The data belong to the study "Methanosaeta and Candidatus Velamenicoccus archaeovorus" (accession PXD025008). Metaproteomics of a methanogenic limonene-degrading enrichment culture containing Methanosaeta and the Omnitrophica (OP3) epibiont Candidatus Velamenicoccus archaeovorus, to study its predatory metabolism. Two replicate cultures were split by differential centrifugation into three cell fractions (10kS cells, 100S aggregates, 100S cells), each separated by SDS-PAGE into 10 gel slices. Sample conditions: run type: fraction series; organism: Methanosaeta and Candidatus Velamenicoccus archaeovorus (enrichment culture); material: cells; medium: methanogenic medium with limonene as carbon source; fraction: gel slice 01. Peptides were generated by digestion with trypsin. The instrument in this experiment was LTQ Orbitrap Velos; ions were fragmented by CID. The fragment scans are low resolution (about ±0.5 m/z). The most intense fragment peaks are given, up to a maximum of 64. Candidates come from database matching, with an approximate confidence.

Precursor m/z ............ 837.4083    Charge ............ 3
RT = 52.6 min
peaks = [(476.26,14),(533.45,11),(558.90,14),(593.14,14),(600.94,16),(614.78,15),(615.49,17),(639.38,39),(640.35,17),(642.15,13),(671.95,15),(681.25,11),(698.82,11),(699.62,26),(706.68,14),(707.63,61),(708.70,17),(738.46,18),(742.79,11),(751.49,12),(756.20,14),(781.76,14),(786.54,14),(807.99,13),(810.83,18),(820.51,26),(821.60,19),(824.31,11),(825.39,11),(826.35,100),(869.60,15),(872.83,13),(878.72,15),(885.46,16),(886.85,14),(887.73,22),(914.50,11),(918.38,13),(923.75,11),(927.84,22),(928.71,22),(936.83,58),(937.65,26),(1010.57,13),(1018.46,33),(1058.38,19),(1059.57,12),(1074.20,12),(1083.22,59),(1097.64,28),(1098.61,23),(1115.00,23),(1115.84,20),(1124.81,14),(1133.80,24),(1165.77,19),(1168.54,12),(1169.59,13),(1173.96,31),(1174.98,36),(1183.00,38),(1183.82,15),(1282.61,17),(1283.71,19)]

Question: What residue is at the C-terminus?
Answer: Lysine, K.

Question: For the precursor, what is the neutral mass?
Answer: Neutral mass = 3 × (m/z − 1.00728) = 2509.203 Da.

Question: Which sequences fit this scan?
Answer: HQLLGM(ox)AYQGLNANNMVYETVK (very strong)

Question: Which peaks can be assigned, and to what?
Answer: 476.26: y4 | 614.78: b11++ | 639.38: y5 | 640.35: y5 iso1 | 642.15: y11++ | 671.95: b12++ | 707.63: b13++ | 738.46: y6 | 869.60: y7 | 872.83: y15++ | 936.83: b17++ | 1018.46: b18++ | 1097.64: y9 | 1098.61: y9 iso1 | 1168.54: y10 | 1183.00: b21++ | 1282.61: y11

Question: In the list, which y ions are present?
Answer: y4, y5, y6, y7, y9, y10, y11 and y15.